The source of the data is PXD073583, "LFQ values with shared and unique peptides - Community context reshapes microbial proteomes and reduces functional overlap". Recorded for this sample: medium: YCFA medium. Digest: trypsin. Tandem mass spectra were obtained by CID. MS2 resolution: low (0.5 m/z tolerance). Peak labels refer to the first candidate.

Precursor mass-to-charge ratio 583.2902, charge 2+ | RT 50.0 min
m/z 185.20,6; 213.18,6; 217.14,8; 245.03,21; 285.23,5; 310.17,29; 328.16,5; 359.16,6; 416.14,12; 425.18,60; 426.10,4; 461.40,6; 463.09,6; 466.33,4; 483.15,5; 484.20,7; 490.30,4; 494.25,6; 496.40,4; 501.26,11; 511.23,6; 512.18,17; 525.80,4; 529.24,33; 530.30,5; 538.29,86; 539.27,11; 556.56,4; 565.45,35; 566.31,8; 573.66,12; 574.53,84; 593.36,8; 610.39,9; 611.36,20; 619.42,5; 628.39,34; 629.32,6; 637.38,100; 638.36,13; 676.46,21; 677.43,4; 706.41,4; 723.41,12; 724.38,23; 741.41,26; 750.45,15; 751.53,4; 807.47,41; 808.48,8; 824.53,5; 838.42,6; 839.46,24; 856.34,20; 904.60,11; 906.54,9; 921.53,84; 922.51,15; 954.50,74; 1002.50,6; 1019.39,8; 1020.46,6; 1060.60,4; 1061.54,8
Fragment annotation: 310.17 y2+ +YK; 425.18 y3+ +D; 538.29 y4+ +I; 637.38 y5+ +V; 750.45 y6+ +L; 807.47 y7+ +G; 921.53 y8+ +N; 461.40 y8++; 525.80 y9++ +E; 245.03 b2+ +DE; 359.16 b3+ +N; 416.14 b4+ +G; 529.24 b5+ +L; 628.39 b6+ +V; 741.41 b7+ +I; 856.34 b8+ +D; 1019.39 b9+ +Y; 619.42 y5-H2O+; 511.23 b5-H2O+; 512.18 b5-NH3+; 610.39 b6-H2O+; 611.36 b6-NH3+; 723.41 b7-H2O+; 724.38 b7-NH3+; 838.42 b8-H2O+; 839.46 b8-NH3+; 1002.50 b9-NH3+; 217.14 a2+; 501.26 a5+; 574.53 precursor-H2O++; 426.10 y3+ isotope; 530.30 b5+ isotope; 539.27 y4+ isotope; 629.32 b6+ isotope; 638.36 y5+ isotope; 751.53 y6+ isotope; 808.48 y7+ isotope; 922.51 y8+ isotope; 1020.46 b9+ isotope
Interpretation: DENGLVIDYK
Match confidence: 99%
Competing matches: none close
Theoretical neutral mass: 1164.5663 Da | Error: -0.4 ppm | Matched intensity: 77% | Backbone bonds with an ion: 9 of 9 | Protein match: Formate acetyltransferase (SAMN02745229_02783, A0A1M5ZWD1) | Taxon: Butyrivibrio fibrisolvens | Residues the ladder does not order: none